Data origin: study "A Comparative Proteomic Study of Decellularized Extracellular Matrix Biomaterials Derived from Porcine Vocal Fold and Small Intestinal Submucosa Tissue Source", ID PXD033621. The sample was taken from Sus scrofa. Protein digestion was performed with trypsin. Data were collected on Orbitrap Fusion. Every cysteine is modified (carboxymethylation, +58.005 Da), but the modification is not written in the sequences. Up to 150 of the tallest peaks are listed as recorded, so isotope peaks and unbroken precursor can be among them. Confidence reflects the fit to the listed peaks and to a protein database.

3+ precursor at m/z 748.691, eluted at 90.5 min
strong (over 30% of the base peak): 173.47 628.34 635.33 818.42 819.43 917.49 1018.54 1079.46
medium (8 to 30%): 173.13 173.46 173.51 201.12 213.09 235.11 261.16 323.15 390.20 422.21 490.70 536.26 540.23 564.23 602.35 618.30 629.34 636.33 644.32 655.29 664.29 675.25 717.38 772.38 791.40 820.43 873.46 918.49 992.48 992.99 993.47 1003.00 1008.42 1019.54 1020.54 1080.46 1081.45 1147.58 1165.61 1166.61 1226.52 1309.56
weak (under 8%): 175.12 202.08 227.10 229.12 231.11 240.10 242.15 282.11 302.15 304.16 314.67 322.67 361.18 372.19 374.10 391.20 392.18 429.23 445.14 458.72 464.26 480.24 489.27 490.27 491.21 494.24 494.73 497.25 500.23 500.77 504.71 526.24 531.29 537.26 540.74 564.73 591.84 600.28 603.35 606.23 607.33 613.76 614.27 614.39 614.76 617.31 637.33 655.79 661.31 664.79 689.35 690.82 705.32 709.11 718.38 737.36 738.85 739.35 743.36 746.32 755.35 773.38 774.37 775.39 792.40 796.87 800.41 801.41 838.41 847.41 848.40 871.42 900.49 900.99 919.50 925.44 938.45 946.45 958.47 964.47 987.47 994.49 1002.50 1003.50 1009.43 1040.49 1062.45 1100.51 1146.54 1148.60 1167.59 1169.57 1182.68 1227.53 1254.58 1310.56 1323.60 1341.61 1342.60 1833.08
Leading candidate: ANHVNVPDCAFTVTDLVEGGK (99%)
Mods: only the fixed ones
Elemental formula: C96H150N26O34S
Calculated monoisotopic mass: 2243.0528 Da
Matched intensity: 57%
Bonds covered: 15 of 20
Neutral mass: 2243.051 Da
Stretches of unproven order: A1-H3, P7-D8, G19-K21
Peak assignments: 261.16 y3 | 390.20 y4 | 489.27 y5 | 602.35 y6 | 717.38 y7 | 818.42 y8 | 917.49 y9 | 1018.54 y10 | 1165.61 y11 | 323.15 b3 | 422.21 b4 | 536.26 b5 | 635.33 b6 | 847.41 b8 | 1008.42 b9 | 504.71 b9++ | 1079.46 b10 | 540.23 b10++ | 1226.52 b11 | 613.76 b11++ | 664.29 b12++ | 372.19 y4-H2O | 800.41 y8-H2O | 500.77 y10-H2O++ | 690.82 y13-NH3++ | 796.87 y15-NH3++ | 618.30 b6-NH3 | 1309.56 b12-H2O | 655.29 b12-H2O++ | 755.35 b14-H2O++ | 607.33 a6 | 173.13 internal-TV-CO | 201.12 internal-TV | 213.09 internal-PD | 229.12 internal-DL | 374.10 internal-PDC | 429.23 internal-VTDL | 445.14 internal-PDCA | 391.20 y4 iso1 | 490.27 y5 iso1 | 537.26 b5 iso1 | 540.74 b10++ iso1 | 636.33 b6 iso1 | 637.33 b6 iso2 | 655.79 b12-H2O++ iso1 | 664.79 b12++ iso1 | 718.38 y7 iso1 | 819.43 y8 iso1 | 820.43 y8 iso2 | 918.49 y9 iso1 | 919.50 y9 iso2 | 1019.54 y10 iso1 | 1020.54 y10 iso2 | 1080.46 b10 iso1 | 1081.45 b10 iso2 | 1166.61 y11 iso1 | 1227.53 b11 iso1 | 1310.56 b12-H2O iso1